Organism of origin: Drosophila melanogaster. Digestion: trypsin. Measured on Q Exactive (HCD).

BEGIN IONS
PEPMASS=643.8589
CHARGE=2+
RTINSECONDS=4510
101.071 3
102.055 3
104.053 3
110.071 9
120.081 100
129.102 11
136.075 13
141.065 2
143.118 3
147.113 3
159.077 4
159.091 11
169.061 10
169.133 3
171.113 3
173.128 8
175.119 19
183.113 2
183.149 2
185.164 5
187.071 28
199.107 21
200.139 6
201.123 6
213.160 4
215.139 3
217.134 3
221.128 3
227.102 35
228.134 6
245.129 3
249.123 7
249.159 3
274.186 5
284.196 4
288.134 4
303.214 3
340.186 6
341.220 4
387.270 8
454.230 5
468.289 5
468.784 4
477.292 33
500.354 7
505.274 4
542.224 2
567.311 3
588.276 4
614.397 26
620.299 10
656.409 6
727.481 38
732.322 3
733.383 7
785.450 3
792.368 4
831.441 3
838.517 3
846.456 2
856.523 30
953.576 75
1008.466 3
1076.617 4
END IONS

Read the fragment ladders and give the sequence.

With m/z 643.8589 and charge 2+, the precursor has a neutral mass of 1285.703 Da.

y series | from C-terminus | start H2O + H+ (19.018):
y1 175.119: +156.101 = R
y2 274.186: +99.067 = V
y3 387.270: +113.084 = L/I
y4 500.354: +113.084 = L/I
y5 614.397: +114.043 = N
y6 727.481: +113.084 = L/I
y7 856.523: +129.042 = E
y8 953.576: +97.053 = P
The last y ion falls 333.13 short of MH+, which corresponds to a gap consistent with F + W, or M(+15.99) + W

Combined: {333.13}PELNLLVR. These steps give only the mass of each gap. Any L could be I.

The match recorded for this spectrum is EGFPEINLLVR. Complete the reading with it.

Gap 333.13 -> EGF (333.132)
The whole peptide comes to 1285.703 Da, against 1285.703 measured.

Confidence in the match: almost certain
Annotation: y1 = 175.119; y2 = 274.186; y3 = 387.270; y4 = 500.354; y5 = 614.397; y6 = 727.481; y7 = 856.523; y8 = 953.576; y8++ = 477.292; b2 = 187.071; y7-H2O = 838.517; y8-H2O++ = 468.289; b2-H2O = 169.061; b5-H2O = 542.224; a1 = 102.055; a2 = 159.077; internal LV-CO = 185.164; internal PE-CO = 199.107; internal IN-CO = 200.139; internal LV = 213.160; internal FP-CO = 217.134; internal PE = 227.102; internal IN = 228.134; internal FP = 245.129; internal PEI = 340.186; internal INL = 341.220; internal PEIN = 454.230; internal PEINL = 567.311; Imm-F = 120.081